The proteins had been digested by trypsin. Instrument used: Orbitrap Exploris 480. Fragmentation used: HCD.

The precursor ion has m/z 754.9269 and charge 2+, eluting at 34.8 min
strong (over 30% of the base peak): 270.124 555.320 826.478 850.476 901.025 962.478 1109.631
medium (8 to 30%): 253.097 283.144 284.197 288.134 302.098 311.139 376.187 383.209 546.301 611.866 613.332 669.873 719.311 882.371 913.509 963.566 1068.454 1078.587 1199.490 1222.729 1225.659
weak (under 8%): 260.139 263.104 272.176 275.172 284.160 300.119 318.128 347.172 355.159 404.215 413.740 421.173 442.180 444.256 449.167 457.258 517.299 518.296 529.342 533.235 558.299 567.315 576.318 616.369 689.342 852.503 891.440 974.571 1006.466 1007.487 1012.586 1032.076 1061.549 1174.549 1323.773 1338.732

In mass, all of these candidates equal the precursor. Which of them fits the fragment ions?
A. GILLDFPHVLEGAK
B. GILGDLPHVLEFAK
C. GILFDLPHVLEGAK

Answer: C (GILFDLPHVLEGAK). Matched b and y ions: 10 for A, 5 for B and 13 for C.

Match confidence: very strong, 99%
Fragment annotation:
275.172: y3
284.197: b3
376.187: int. LFD
404.215: y4
517.299: y5
518.296: a5
546.301: b5
576.318: int. PHVLE
613.332: y11^2+
616.369: y6
669.873: y12^2+
850.476: y8
963.566: y9
1061.549: y10-NH3
1078.587: y10
1225.659: y11
1338.732: y12
Apparently also in the isolation window: WTLPVSPEVIAAAR (2+, m/z 755.42): b2 288.134, y8 826.478, y9 913.509, y10 1012.586, y11 1109.631, y13 1323.773